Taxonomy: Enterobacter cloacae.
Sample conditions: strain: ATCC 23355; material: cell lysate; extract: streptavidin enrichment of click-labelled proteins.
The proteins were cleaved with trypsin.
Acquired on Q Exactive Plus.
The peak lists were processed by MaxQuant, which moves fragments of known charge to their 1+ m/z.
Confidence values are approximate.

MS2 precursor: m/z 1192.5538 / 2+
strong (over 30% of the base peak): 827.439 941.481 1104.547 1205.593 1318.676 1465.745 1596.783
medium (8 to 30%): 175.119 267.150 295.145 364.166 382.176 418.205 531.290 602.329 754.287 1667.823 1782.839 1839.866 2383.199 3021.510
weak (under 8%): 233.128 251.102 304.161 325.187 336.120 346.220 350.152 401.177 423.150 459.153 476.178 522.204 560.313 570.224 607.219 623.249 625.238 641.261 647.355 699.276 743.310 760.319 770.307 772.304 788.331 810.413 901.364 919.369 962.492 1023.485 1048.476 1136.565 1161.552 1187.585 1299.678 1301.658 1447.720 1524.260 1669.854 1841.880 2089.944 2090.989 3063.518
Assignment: FFSYGDAMFITYNPQALNER (near certain, 99%)
Mods: none | Elemental formula: C110H154N26O32S | Monoisotopic mass: 2383.0943 Da | Precursor error: -0.5 ppm | Bond coverage: 17 of 19 | From protein: S-adenosylmethionine:tRNA ribosyltransferase-isomerase (queA, A0A6S5JGK3) | Organism: Enterobacter cloacae
Labelled peaks: 175.119 = y1, 251.102 = int(SY), 267.150 = a2, 295.145 = b2, 304.161 = y2, 336.120 = int(YGD), 350.152 = int(AMF), 364.166 = b3-H2O, 382.176 = b3, 401.177 = y3-NH3, 418.205 = y3, 423.150 = int(SYGD), 531.290 = y4, 602.329 = y5, 699.276 = b6-H2O, 788.331 = b7, 810.413 = y7-NH3, 827.439 = y7, 901.364 = b8-H2O, 919.369 = b8, 941.481 = y8, 1104.547 = y9, 1187.585 = y10-H2O, 1205.593 = y10, 1301.658 = y11-NH3, 1318.676 = y11, 1465.745 = y12, 1596.783 = y13, 1667.823 = y14, 1782.839 = y15, 1839.866 = y16